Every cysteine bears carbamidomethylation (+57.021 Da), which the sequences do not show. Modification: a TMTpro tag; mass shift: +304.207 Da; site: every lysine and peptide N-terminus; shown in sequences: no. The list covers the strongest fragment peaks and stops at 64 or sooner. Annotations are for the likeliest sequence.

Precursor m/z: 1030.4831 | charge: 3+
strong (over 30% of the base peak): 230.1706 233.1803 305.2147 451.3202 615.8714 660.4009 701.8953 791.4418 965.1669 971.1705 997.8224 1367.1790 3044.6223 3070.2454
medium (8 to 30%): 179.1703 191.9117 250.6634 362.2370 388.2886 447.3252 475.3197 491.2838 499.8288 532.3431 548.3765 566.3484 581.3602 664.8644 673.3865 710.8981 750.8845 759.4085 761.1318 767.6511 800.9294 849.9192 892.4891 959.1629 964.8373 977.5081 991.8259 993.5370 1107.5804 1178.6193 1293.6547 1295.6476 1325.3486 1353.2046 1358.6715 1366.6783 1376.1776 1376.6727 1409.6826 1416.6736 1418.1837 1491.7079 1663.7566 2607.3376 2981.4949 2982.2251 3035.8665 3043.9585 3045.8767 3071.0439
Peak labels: 451.3202 (y1), 566.3484 (y2), 499.8288 (y3(2+)), 581.3602 (y4(2+)), 664.8644 (y5(2+)), 750.8845 (y7(2+)), 362.2370 (b1), 475.3197 (b2), 532.3431 (b3), 660.4009 (b4), 791.4418 (b5), 892.4891 (b6), 993.5370 (b7), 1107.5804 (b8), 1178.6193 (b9), 1293.6547 (b10), 615.8714 (y5-98(2+)), 673.3865 (y6-98(2+)), 701.8953 (y7-98(2+)), 759.4085 (y8-98(2+)), 849.9192 (y9-98(2+)), 1376.6727 (b11-98), 1491.7079 (b12-98), 1663.7566 (b14-98), 447.3252 (a2), 997.8224 (prec-98(3+)), 305.2147 (cleaved tag)
Possible sequences: {"GLGQMTTNADT[+79.9663]DGDS[+79.9663]YKDK": "almost certain, 99%"}
PTMs: phosphorylation on T11 and phosphorylation on S15; Chemical formula: C105[13C]21H206N26[15N]6O50P2S; From protein: Beta-adducin (Add2, Q9QYB8); Taxon: Mus musculus; Order not fixed by the main ion series: T11-D12, G13-D14

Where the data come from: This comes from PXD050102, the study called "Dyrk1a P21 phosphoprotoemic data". Organism(s): Mus musculus. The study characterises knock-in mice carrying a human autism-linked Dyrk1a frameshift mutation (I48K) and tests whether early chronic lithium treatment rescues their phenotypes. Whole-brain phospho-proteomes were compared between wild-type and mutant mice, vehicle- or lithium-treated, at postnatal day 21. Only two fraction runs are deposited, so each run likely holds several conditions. Sample conditions: material: whole brain; time: postnatal day 21; extract: phosphopeptide immunoaffinity enrichment. Protein cleavage by trypsin. Measured on Orbitrap Fusion (HCD).